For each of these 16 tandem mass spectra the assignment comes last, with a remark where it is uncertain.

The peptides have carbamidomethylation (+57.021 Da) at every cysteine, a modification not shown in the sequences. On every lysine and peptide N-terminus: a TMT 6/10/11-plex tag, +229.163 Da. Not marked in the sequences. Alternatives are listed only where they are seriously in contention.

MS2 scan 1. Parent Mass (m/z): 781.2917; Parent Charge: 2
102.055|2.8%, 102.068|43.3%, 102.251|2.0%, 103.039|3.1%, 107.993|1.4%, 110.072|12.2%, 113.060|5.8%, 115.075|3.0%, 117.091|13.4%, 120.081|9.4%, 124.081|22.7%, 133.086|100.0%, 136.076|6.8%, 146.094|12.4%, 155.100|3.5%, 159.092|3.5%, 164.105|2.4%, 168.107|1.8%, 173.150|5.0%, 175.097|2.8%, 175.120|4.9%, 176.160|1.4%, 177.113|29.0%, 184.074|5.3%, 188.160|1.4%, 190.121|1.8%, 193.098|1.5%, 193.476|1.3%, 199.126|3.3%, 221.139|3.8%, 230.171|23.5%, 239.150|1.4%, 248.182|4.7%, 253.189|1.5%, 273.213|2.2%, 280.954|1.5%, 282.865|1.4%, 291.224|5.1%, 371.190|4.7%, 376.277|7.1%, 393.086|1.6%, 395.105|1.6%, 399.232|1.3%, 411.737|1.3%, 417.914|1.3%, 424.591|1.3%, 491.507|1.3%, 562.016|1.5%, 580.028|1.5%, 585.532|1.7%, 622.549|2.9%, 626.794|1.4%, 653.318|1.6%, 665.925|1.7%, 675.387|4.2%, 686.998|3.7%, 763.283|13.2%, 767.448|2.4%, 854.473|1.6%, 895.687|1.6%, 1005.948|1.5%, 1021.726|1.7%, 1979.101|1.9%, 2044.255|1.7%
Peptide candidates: none found

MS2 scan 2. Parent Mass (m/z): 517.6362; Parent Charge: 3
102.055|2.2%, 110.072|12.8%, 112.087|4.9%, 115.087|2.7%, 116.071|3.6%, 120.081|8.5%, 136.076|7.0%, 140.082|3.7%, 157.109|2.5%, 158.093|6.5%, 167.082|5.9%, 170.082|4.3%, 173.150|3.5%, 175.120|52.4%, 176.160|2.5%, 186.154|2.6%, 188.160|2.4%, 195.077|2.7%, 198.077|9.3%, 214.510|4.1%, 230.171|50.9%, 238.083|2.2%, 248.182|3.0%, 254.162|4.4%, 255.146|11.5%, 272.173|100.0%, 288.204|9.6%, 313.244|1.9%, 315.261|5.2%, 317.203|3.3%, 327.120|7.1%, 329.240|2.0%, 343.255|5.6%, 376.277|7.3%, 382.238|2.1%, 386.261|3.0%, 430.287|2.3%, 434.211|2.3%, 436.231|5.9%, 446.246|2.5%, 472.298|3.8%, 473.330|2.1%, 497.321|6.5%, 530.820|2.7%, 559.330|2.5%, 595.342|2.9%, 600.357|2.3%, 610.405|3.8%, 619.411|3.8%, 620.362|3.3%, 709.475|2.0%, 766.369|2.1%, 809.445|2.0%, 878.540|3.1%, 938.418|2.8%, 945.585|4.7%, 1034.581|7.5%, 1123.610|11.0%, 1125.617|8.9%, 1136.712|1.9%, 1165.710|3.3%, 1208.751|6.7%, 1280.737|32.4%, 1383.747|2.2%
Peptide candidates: {"LESTFKDPR": "toss-up, 55%"}
Ion assignments:
102.055|2.2% immonium E, 110.072|12.8% unknown, 112.087|4.9% immonium R-NH3, 115.087|2.7% unknown, 116.071|3.6% unknown, 120.081|8.5% immonium F, 136.076|7.0% unknown, 140.082|3.7% unknown, 157.109|2.5% y1-H2O, 158.093|6.5% y1-NH3, 167.082|5.9% unknown, 170.082|4.3% unknown, 173.150|3.5% unknown, 175.120|52.4% y1, 176.160|2.5% unknown, 186.154|2.6% unknown, 188.160|2.4% unknown, 195.077|2.7% unknown, 198.077|9.3% unknown, 214.510|4.1% unknown, 230.171|50.9% tag ion, 238.083|2.2% unknown, 248.182|3.0% unknown, 254.162|4.4% y2-H2O, 255.146|11.5% y2-NH3, 272.173|100.0% y2, 288.204|9.6% unknown, 313.244|1.9% unknown, 315.261|5.2% a1, 317.203|3.3% unknown, 327.120|7.1% unknown, 329.240|2.0% unknown, 343.255|5.6% b1, 376.277|7.3% unknown, 382.238|2.1% unknown, 386.261|3.0% unknown, 430.287|2.3% unknown, 434.211|2.3% unknown, 436.231|5.9% unknown, 446.246|2.5% unknown, 472.298|3.8% b2, 473.330|2.1% unknown, 497.321|6.5% unknown, 530.820|2.7% unknown, 559.330|2.5% b3, 595.342|2.9% unknown, 600.357|2.3% unknown, 610.405|3.8% unknown, 619.411|3.8% unknown, 620.362|3.3% internal-FKD, 709.475|2.0% unknown, 766.369|2.1% unknown, 809.445|2.0% unknown, 878.540|3.1% unknown, 938.418|2.8% unknown, 945.585|4.7% unknown, 1034.581|7.5% unknown, 1123.610|11.0% unknown, 1125.617|8.9% unknown, 1136.712|1.9% unknown, 1165.710|3.3% unknown, 1208.751|6.7% unknown, 1280.737|32.4% unknown, 1383.747|2.2% unknown

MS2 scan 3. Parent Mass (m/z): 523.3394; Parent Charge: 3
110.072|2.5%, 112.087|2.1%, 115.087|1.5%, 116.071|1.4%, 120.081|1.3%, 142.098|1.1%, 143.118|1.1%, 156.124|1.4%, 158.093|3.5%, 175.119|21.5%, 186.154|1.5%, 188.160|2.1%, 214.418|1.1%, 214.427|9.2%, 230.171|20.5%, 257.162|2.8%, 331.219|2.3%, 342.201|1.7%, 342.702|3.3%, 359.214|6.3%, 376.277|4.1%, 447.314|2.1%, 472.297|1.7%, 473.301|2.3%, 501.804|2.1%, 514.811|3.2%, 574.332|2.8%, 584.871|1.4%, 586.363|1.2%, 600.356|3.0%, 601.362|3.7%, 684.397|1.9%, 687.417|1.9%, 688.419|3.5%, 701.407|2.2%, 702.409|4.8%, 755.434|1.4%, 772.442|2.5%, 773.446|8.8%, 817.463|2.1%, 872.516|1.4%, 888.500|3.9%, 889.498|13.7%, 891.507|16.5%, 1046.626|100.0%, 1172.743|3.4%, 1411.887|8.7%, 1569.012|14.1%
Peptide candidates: {"VAANAPKGILR": "toss-up, 45%"}
Ion assignments:
110.072|2.5% unknown, 112.087|2.1% immonium R-NH3, 115.087|1.5% unknown, 116.071|1.4% unknown, 120.081|1.3% unknown, 142.098|1.1% unknown, 143.118|1.1% unknown, 156.124|1.4% unknown, 158.093|3.5% y1-NH3, 175.119|21.5% y1, 186.154|1.5% unknown, 188.160|2.1% unknown, 214.418|1.1% unknown, 214.427|9.2% unknown, 230.171|20.5% tag ion, 257.162|2.8% unknown, 331.219|2.3% unknown, 342.201|1.7% unknown, 342.702|3.3% unknown, 359.214|6.3% unknown, 376.277|4.1% unknown, 447.314|2.1% unknown, 472.297|1.7% unknown, 473.301|2.3% unknown, 501.804|2.1% unknown, 514.811|3.2% unknown, 574.332|2.8% unknown, 584.871|1.4% y9²⁺, 586.363|1.2% unknown, 600.356|3.0% unknown, 601.362|3.7% unknown, 684.397|1.9% unknown, 687.417|1.9% unknown, 688.419|3.5% unknown, 701.407|2.2% unknown, 702.409|4.8% unknown, 755.434|1.4% unknown, 772.442|2.5% unknown, 773.446|8.8% unknown, 817.463|2.1% unknown, 872.516|1.4% unknown, 888.500|3.9% unknown, 889.498|13.7% unknown, 891.507|16.5% unknown, 1046.626|100.0% unknown, 1172.743|3.4% unknown, 1411.887|8.7% unknown, 1569.012|14.1% unknown

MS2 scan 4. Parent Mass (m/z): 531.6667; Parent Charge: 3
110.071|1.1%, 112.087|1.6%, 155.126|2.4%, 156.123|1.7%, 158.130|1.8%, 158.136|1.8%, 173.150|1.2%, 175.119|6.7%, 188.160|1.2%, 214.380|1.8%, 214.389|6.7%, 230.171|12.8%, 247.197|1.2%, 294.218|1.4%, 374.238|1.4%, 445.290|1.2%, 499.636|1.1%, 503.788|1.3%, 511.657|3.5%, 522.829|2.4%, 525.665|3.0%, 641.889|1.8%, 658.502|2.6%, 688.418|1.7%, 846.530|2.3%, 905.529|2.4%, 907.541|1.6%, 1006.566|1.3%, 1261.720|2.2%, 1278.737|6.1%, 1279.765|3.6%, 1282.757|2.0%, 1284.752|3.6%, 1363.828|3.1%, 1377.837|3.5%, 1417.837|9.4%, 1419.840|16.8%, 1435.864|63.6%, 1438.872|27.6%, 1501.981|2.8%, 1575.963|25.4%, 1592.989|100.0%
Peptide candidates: {"KVCASGKR": "long shot, 15%", "KVCTGGKR": "long shot, 10%"}
Ion assignments under the best match:
110.071|1.1% unknown, 112.087|1.6% immonium R-NH3, 155.126|2.4% unknown, 156.123|1.7% unknown, 158.130|1.8% unknown, 158.136|1.8% unknown, 173.150|1.2% unknown, 175.119|6.7% y1, 188.160|1.2% unknown, 214.380|1.8% unknown, 214.389|6.7% unknown, 230.171|12.8% tag ion, 247.197|1.2% unknown, 294.218|1.4% b1²⁺, 374.238|1.4% y5²⁺, 445.290|1.2% unknown, 499.636|1.1% unknown, 503.788|1.3% y7²⁺, 511.657|3.5% unknown, 522.829|2.4% unknown, 525.665|3.0% precursor-H2O³⁺, 641.889|1.8% unknown, 658.502|2.6% a2, 688.418|1.7% unknown, 846.530|2.3% b3, 905.529|2.4% unknown, 907.541|1.6% unknown, 1006.566|1.3% y7, 1261.720|2.2% unknown, 1278.737|6.1% unknown, 1279.765|3.6% unknown, 1282.757|2.0% unknown, 1284.752|3.6% unknown, 1363.828|3.1% unknown, 1377.837|3.5% unknown, 1417.837|9.4% unknown, 1419.840|16.8% unknown, 1435.864|63.6% unknown, 1438.872|27.6% unknown, 1501.981|2.8% unknown, 1575.963|25.4% unknown, 1592.989|100.0% precursor

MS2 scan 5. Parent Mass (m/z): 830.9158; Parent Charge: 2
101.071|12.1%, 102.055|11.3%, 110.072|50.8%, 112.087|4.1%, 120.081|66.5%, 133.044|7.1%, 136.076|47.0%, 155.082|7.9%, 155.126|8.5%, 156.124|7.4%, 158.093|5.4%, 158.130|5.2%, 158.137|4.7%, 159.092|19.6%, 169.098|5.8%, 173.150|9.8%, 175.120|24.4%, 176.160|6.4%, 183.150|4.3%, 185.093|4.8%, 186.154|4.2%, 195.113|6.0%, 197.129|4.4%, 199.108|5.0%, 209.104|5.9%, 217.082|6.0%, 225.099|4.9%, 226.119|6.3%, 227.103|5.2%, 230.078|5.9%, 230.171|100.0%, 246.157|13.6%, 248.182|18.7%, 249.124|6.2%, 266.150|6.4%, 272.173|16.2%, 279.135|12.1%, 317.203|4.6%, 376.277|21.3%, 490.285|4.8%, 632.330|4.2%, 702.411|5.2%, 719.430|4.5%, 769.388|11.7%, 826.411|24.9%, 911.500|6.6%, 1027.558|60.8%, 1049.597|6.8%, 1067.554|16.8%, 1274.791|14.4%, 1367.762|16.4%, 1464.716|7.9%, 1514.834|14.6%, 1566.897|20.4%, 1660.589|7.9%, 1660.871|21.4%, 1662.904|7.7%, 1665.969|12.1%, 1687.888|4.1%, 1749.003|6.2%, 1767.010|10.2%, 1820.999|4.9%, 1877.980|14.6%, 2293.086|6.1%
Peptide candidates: no peptide assigned

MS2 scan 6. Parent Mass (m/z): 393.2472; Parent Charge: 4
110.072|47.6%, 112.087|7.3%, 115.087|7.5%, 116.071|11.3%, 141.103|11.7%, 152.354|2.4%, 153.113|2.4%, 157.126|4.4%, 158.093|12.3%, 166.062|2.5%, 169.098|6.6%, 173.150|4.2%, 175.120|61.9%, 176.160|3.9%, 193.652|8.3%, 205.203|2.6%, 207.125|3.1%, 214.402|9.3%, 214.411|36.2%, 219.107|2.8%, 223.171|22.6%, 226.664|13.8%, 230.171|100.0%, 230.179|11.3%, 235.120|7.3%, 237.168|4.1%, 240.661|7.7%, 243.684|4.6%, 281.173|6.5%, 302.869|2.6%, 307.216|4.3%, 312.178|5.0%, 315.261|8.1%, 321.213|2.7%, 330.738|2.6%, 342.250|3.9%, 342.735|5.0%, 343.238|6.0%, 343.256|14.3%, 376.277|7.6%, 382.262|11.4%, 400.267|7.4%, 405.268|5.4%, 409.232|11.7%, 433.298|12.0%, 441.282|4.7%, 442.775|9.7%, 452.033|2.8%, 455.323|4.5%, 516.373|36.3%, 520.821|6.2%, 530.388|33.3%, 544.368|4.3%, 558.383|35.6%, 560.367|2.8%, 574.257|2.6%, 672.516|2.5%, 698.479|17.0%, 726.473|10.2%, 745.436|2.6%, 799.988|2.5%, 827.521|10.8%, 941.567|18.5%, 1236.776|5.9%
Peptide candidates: not identified

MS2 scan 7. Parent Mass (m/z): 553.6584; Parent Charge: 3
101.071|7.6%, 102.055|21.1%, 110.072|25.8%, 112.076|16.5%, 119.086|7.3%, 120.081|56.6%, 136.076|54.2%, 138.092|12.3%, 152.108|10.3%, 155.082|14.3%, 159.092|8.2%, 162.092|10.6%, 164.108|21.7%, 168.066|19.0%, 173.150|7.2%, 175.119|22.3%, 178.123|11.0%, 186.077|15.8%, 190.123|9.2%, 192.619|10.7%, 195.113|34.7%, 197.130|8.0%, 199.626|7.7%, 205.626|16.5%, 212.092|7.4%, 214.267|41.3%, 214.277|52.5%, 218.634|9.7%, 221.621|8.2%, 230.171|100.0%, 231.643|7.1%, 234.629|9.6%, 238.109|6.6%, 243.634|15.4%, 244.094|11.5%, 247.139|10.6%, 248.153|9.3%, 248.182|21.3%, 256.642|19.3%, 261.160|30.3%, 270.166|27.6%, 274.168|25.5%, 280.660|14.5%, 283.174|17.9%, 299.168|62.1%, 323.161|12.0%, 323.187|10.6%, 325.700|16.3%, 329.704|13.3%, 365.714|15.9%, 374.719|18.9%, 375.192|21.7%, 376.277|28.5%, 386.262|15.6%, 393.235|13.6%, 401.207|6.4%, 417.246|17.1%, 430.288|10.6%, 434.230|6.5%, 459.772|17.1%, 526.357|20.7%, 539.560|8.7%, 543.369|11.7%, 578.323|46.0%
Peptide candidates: not identified

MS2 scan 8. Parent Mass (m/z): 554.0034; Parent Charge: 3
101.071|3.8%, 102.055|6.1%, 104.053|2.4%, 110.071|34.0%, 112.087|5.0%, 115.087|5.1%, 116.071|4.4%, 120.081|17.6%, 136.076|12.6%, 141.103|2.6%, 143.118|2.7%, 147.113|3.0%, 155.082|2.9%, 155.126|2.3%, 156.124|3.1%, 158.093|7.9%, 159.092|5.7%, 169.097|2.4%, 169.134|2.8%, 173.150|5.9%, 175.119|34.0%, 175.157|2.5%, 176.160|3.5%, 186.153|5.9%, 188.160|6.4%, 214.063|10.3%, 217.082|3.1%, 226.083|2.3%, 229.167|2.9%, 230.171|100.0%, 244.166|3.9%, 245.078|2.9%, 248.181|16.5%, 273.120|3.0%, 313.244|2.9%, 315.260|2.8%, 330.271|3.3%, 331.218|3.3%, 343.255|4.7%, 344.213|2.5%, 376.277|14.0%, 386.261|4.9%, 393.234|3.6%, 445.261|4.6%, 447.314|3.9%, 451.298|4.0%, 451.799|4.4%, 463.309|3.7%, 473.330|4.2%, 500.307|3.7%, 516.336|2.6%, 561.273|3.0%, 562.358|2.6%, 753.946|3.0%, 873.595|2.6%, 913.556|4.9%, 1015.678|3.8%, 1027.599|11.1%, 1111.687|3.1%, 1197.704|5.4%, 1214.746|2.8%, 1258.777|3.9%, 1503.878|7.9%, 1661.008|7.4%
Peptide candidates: {"TNVKLWGIDR": "likely, 70%"}
Ion assignments:
101.071|3.8% unknown, 102.055|6.1% unknown, 104.053|2.4% unknown, 110.071|34.0% unknown, 112.087|5.0% immonium R-NH3, 115.087|5.1% unknown, 116.071|4.4% unknown, 120.081|17.6% unknown, 136.076|12.6% unknown, 141.103|2.6% unknown, 143.118|2.7% unknown, 147.113|3.0% unknown, 155.082|2.9% unknown, 155.126|2.3% unknown, 156.124|3.1% unknown, 158.093|7.9% y1-NH3, 159.092|5.7% immonium W, 169.097|2.4% unknown, 169.134|2.8% unknown, 173.150|5.9% unknown, 175.119|34.0% y1, 175.157|2.5% unknown, 176.160|3.5% unknown, 186.153|5.9% unknown, 188.160|6.4% unknown, 214.063|10.3% unknown, 217.082|3.1% unknown, 226.083|2.3% unknown, 229.167|2.9% unknown, 230.171|100.0% tag ion, 244.166|3.9% unknown, 245.078|2.9% unknown, 248.181|16.5% unknown, 273.120|3.0% y2-NH3, 313.244|2.9% unknown, 315.260|2.8% unknown, 330.271|3.3% unknown, 331.218|3.3% b1, 343.255|4.7% unknown, 344.213|2.5% unknown, 376.277|14.0% unknown, 386.261|4.9% unknown, 393.234|3.6% unknown, 445.261|4.6% b2, 447.314|3.9% unknown, 451.298|4.0% b4²⁺, 451.799|4.4% b4²⁺+i, 463.309|3.7% unknown, 473.330|4.2% unknown, 500.307|3.7% unknown, 516.336|2.6% a3, 561.273|3.0% unknown, 562.358|2.6% unknown, 753.946|3.0% unknown, 873.595|2.6% unknown, 913.556|4.9% unknown, 1015.678|3.8% unknown, 1027.599|11.1% unknown, 1111.687|3.1% unknown, 1197.704|5.4% unknown, 1214.746|2.8% unknown, 1258.777|3.9% unknown, 1503.878|7.9% unknown, 1661.008|7.4% unknown

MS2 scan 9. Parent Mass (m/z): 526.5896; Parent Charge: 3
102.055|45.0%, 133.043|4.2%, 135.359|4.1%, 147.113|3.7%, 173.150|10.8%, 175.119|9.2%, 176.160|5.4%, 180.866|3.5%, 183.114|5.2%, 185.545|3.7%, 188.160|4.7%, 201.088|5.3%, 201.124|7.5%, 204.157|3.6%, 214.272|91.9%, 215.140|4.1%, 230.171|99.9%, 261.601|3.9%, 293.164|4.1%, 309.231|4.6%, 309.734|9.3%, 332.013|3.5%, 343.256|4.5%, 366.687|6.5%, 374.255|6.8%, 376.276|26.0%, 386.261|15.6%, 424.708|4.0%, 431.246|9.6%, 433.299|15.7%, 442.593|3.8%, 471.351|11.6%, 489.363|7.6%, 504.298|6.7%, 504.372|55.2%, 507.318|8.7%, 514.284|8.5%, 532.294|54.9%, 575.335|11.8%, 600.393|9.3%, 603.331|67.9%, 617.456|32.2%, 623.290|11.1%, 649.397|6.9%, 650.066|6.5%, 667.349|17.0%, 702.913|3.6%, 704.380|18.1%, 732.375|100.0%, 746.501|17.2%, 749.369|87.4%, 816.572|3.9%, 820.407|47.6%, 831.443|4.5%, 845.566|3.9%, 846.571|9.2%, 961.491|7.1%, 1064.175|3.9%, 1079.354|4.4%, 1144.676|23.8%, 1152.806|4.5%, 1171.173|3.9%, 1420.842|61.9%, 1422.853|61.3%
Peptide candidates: unknown

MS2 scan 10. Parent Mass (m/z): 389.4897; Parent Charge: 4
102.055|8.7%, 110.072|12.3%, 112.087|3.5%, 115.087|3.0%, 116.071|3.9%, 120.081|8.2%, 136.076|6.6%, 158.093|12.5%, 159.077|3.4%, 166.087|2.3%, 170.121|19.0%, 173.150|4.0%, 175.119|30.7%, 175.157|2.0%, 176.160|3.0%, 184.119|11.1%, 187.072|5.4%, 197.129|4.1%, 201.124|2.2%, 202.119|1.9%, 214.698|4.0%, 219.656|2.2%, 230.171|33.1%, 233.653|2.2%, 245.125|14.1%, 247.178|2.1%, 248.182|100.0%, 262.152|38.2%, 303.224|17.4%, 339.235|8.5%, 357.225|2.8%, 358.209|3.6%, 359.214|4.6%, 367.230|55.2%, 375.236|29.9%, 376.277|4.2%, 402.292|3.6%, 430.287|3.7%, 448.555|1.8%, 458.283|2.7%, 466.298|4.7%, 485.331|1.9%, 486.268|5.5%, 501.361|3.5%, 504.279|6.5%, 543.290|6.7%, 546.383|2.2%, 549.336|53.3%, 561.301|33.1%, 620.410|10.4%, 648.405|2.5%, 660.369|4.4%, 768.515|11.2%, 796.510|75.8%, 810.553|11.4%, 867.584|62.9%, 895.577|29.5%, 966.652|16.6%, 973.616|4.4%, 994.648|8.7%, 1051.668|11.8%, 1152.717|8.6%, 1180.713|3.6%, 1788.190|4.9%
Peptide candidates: unknown

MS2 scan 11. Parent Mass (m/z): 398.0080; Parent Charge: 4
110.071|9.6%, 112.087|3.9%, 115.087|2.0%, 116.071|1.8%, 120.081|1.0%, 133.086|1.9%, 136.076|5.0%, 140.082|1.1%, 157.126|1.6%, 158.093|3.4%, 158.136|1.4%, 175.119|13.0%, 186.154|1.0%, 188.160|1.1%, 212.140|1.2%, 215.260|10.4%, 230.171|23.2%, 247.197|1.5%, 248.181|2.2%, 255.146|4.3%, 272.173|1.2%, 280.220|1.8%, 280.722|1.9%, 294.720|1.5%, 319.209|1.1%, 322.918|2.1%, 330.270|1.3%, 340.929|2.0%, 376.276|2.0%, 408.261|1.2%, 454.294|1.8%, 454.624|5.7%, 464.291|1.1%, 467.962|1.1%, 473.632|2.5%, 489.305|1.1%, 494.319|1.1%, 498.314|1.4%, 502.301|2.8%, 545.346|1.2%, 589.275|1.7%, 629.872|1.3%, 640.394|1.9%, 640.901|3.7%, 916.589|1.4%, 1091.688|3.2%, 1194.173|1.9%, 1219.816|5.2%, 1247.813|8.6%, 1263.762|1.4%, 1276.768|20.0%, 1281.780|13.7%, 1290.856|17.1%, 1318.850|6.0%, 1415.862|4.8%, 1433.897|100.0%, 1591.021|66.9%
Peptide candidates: no peptide assigned

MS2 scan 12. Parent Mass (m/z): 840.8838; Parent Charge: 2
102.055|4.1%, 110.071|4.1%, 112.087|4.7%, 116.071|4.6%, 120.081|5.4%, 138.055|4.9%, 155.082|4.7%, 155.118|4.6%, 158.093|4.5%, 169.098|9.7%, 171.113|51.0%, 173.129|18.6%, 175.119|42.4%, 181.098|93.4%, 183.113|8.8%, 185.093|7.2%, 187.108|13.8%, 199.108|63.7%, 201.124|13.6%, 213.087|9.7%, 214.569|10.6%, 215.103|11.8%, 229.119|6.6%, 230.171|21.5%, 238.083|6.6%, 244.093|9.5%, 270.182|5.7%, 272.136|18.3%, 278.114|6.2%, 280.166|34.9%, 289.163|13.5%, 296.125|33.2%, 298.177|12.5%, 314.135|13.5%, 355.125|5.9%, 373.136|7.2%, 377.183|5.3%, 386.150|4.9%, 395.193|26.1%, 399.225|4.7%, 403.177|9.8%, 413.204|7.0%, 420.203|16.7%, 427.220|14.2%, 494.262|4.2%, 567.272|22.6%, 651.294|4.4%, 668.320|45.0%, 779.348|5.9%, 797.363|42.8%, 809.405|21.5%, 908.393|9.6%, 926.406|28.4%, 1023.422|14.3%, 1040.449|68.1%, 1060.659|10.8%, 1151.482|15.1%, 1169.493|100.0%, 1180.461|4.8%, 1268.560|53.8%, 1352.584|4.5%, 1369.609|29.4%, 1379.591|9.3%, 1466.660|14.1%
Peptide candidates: not identified

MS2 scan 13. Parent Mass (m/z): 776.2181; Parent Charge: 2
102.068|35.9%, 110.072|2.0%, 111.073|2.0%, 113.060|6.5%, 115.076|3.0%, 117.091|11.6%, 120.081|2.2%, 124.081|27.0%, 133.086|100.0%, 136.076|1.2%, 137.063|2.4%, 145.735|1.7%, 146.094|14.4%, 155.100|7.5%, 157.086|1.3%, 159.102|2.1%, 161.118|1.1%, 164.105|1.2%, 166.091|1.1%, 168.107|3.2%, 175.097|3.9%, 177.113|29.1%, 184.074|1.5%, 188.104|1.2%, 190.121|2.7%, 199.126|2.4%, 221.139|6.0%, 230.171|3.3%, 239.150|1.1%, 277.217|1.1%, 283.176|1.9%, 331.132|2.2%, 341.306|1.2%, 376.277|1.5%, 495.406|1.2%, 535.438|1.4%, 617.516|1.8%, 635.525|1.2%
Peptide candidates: unknown

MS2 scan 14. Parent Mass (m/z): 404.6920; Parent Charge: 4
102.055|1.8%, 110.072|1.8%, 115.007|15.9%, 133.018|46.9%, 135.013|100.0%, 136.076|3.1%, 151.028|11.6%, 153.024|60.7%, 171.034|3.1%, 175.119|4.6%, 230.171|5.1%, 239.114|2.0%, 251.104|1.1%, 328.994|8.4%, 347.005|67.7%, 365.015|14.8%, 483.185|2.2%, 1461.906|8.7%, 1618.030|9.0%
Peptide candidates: no confident match

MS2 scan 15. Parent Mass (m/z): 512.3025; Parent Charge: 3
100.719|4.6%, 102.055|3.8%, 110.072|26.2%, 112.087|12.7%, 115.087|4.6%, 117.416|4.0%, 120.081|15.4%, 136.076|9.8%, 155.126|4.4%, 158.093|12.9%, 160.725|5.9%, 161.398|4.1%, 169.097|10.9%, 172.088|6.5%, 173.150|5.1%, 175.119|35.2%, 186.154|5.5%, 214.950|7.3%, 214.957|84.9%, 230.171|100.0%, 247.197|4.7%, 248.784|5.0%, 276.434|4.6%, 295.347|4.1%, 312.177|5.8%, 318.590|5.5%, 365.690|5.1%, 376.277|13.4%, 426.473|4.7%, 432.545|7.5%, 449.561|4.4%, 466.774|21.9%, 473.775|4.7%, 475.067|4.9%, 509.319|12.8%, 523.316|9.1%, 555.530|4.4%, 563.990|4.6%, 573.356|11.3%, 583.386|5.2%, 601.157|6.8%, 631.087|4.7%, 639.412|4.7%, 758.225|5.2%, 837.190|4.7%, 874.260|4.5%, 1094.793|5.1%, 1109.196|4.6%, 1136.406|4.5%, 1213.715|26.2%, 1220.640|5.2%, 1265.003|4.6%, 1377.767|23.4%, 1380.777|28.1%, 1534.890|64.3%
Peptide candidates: {"CKQGLPAFR": "likely, 75%"}
Ion assignments:
100.719|4.6% unknown, 102.055|3.8% unknown, 110.072|26.2% unknown, 112.087|12.7% immonium R-NH3, 115.087|4.6% unknown, 117.416|4.0% unknown, 120.081|15.4% immonium F, 136.076|9.8% unknown, 155.126|4.4% unknown, 158.093|12.9% y1-NH3, 160.725|5.9% unknown, 161.398|4.1% unknown, 169.097|10.9% unknown, 172.088|6.5% unknown, 173.150|5.1% unknown, 175.119|35.2% y1, 186.154|5.5% unknown, 214.950|7.3% unknown, 214.957|84.9% unknown, 230.171|100.0% tag ion, 247.197|4.7% unknown, 248.784|5.0% unknown, 276.434|4.6% unknown, 295.347|4.1% unknown, 312.177|5.8% unknown, 318.590|5.5% unknown, 365.690|5.1% unknown, 376.277|13.4% unknown, 426.473|4.7% unknown, 432.545|7.5% unknown, 449.561|4.4% unknown, 466.774|21.9% b4²⁺, 473.775|4.7% unknown, 475.067|4.9% unknown, 509.319|12.8% unknown, 523.316|9.1% b5²⁺, 555.530|4.4% unknown, 563.990|4.6% unknown, 573.356|11.3% y8²⁺, 583.386|5.2% unknown, 601.157|6.8% unknown, 631.087|4.7% unknown, 639.412|4.7% unknown, 758.225|5.2% unknown, 837.190|4.7% unknown, 874.260|4.5% unknown, 1094.793|5.1% unknown, 1109.196|4.6% unknown, 1136.406|4.5% unknown, 1213.715|26.2% b7, 1220.640|5.2% unknown, 1265.003|4.6% unknown, 1377.767|23.4% unknown, 1380.777|28.1% unknown, 1534.890|64.3% precursor

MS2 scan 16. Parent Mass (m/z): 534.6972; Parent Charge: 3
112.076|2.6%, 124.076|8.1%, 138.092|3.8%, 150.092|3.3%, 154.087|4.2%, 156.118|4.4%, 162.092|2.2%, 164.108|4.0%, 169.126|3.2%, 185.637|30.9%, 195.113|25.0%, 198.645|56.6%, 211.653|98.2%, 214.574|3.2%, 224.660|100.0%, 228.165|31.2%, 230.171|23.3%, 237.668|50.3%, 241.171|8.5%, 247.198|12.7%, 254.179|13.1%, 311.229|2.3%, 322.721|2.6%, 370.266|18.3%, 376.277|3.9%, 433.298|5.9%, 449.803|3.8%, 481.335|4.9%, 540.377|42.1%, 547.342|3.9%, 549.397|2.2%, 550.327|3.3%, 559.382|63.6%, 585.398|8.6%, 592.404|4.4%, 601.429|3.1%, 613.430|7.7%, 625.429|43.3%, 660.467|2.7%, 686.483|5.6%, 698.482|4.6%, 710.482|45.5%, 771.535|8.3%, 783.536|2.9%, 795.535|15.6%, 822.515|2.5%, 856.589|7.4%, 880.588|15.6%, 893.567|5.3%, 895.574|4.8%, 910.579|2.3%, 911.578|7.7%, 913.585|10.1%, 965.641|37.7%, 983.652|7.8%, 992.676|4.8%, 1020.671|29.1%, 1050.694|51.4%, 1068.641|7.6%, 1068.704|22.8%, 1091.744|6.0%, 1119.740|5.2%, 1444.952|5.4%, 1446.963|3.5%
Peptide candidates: no confident match

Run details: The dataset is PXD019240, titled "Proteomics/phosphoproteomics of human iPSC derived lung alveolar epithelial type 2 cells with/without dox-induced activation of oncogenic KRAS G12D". The material is from Homo sapiens. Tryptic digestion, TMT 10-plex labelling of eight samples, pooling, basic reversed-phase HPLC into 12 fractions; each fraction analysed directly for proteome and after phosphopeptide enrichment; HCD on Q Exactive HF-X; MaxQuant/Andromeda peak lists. Cleavage enzyme: trypsin. Instrument: Q Exactive HF-X. Multiply charged fragments may be listed at their singly charged m/z, since the data were charge-deconvoluted.